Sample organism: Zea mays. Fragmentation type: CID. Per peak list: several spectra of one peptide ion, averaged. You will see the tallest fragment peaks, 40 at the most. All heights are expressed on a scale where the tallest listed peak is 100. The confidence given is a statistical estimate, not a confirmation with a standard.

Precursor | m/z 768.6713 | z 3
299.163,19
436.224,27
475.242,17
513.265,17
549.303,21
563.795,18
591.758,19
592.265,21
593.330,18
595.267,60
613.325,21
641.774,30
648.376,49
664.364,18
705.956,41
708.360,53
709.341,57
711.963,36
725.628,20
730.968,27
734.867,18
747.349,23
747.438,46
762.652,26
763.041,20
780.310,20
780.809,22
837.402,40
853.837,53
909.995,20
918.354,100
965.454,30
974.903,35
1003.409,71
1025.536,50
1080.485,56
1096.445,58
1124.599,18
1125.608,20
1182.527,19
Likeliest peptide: IGQGIEFDYC[+57.0215]C[+57.0215]C[+57.0215]HASFALR
Conf.: 90%
Modifications: carbamidomethylation on C10, carbamidomethylation on C11 and carbamidomethylation on C12
Order taken from the database: D8-H13, S15-R19
Ions assigned: 299.163: b3+, 593.330: y5+, 664.364: y6+, 711.963: y17+++, 730.968: y18+++, 762.652: p-H2O+++, 780.310: y12++, 780.809: y12++ iso1, 853.837: y13++, 918.354: y14++, 974.903: y15++, 1003.409: y16++